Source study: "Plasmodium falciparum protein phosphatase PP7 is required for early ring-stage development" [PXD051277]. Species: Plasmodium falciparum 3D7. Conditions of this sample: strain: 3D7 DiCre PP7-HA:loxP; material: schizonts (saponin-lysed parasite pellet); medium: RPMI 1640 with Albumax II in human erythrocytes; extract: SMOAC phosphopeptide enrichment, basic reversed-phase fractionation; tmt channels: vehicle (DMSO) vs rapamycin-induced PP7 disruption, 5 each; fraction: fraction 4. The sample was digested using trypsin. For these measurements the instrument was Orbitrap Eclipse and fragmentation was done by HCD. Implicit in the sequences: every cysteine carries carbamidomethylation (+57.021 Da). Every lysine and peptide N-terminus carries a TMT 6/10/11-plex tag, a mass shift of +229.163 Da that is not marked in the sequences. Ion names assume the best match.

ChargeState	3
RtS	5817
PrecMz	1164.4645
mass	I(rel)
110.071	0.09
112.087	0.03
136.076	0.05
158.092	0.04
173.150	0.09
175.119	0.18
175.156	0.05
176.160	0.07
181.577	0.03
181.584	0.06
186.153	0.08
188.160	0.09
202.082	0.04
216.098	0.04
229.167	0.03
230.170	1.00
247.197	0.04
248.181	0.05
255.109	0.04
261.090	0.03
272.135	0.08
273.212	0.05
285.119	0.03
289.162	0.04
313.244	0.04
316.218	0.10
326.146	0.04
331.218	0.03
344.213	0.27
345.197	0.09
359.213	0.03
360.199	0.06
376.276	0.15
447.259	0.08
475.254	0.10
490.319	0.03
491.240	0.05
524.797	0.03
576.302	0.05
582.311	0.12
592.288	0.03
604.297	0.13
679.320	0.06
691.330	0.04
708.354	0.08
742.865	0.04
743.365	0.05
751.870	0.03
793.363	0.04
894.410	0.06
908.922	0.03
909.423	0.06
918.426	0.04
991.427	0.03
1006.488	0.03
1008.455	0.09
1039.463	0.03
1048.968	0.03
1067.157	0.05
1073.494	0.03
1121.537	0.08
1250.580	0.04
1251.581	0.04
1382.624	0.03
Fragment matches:
* 175.119 = y1 +R
* 289.162 = y2 +N
* 360.199 = y3 +A
* 491.240 = y4 +M
* 592.288 = y5 +T
* 679.320 = y6 +S
* 793.363 = y7 +N
* 894.410 = y8 +T
* 1008.455 = y9 +N
* 1121.537 = y10 +I
* 1250.580 = y11 +E
* 344.213 = b1 +N
* 475.254 = b2 +M
* 604.297 = b3 +E
* 691.330 = b4 +S
* 524.797 = b5++ +K
* 582.311 = b6++ +D
* 158.092 = y1-NH3
* 272.135 = y2-NH3
* 991.427 = y9-NH3
* 316.218 = a1
* 447.259 = a2
* 576.302 = a3
* 112.087 = imm. R-NH3
* 230.170 = tag ion
* 1251.581 = y11 13C
Match: NMESKDS[Phospho]SNS[Phospho]MS[Phospho]NMEINTNSTMANR
Estimated probability: 0.25
Close rivals: NMESKDSS[Phospho]NS[Phospho]MS[Phospho]NMEINTNSTMANR - 0.25; NMESKDS[Phospho]S[Phospho]NSMS[Phospho]NMEINTNSTMANR - 0.25; NMESKDS[Phospho]S[Phospho]NS[Phospho]MSNMEINTNSTMANR - 0.20
The doubt is over which residue is modified.